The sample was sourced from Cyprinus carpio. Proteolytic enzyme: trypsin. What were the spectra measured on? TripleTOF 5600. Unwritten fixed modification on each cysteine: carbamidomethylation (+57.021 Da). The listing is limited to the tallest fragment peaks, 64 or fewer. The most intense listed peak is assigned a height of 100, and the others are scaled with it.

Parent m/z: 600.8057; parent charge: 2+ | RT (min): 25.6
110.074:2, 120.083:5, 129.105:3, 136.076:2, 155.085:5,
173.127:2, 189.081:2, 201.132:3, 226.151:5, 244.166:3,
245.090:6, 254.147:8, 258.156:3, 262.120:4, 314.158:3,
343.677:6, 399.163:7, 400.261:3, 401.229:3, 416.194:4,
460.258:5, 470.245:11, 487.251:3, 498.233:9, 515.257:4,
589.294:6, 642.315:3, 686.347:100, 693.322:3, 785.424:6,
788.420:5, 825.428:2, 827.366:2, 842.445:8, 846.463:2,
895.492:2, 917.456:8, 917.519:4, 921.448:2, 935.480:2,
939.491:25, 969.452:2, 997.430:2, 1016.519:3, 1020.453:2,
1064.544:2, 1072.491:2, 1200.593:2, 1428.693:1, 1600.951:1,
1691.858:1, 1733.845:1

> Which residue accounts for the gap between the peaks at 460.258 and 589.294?
The spacing of 129.036 matches glutamate (E), whose residue mass is 129.043.

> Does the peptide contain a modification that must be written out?
No modifications to list.

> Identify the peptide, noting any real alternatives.
FNPGVPETPSR
ID confidence: 0.99

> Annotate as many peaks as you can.
460.258	y4
589.294	y5
686.347	y6
343.677	y6++
785.424	y7
842.445	y8
939.491	y9
470.245	y9++
262.120	b2
416.194	b4
515.257	b5
245.090	b2-NH3
399.163	b4-NH3
498.233	b5-NH3
921.448	b9-H2O
120.083	Imm-F

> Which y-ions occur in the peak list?
y4, y5, y6, y7, y8 and y9.